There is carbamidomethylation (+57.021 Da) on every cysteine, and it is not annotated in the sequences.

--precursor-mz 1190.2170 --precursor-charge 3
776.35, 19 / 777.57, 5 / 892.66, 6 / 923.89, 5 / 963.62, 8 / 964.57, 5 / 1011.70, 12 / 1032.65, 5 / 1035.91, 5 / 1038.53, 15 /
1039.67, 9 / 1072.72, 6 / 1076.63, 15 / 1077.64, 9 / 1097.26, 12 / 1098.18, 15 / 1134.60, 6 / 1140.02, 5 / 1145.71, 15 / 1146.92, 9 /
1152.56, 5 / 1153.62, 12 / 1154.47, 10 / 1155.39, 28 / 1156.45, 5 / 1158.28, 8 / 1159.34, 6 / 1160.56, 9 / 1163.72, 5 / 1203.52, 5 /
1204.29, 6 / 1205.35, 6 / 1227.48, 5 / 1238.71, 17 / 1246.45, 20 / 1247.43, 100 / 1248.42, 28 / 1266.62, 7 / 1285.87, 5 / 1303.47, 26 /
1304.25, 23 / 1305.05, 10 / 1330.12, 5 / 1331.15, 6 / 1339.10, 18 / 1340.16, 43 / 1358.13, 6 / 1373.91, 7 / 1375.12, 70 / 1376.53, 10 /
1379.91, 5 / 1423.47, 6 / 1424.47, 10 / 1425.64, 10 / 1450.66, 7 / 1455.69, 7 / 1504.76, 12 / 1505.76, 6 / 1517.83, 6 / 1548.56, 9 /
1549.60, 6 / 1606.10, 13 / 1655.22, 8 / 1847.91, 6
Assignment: LFVDSCVAALSPDGDSSPHYAIIDFN(+0.98)GCLVDGR
Confidence: probable
Close rivals: none in contention
Modifications: deamidation on N26
Precursor error: +0.1 ppm
Intensity explained: 52%
Source protein: Zona pellucida sperm-binding protein 3 (ZP3, P79762)
Protein's organism: Gallus gallus
Residues the ladder does not order: L1-C6, D13-D15, P18-Y20, F25-N26, G27-R33
Annotated peaks: 776.35 (y7), 1038.53 (y9), 1153.62 (y10), 1266.62 (y11), 1379.91 (y12), 1450.66 (y13), 1847.91 (y16), 1011.70 (y18++), 1155.39 (y21++), 1203.52 (y22++), 1247.43 (y23++), 1303.47 (y24++), 1339.10 (y25++), 1375.12 (y26++), 1424.47 (y27++), 892.66 (b8), 963.62 (b9), 1076.63 (b10), 1163.72 (b11), 1145.71 (b11-H2O), 964.57 (b9 iso1), 1039.67 (y9 iso1), 1077.64 (b10 iso1), 1154.47 (y10 iso1)

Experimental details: This sample is of Gallus gallus origin. Sample details: strain: Lohmann Tradition laying hens; material: egg vitelline membrane; time: 0 days (freshly laid); treatment: none (freshly laid). Peptides were generated by digestion with trypsin. Instrument used: LTQ Orbitrap Velos. Fragment m/z values are accurate only to about 0.5.